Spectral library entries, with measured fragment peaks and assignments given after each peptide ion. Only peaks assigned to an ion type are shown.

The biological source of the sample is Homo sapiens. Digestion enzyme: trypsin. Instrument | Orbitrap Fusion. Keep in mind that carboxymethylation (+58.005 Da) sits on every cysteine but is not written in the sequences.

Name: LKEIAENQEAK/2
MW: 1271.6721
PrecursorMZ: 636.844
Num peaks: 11
129.102 100 y1-H2O
147.113 9 y1
242.189 14 b2
286.149 12 y5-H2O^2
371.230 27 b3
580.307 20 y10^2
589.296 14 y5
718.342 14 y6
789.377 31 y7
902.462 30 y8
1031.503 53 y9
Confidence in the match: near certain, 99%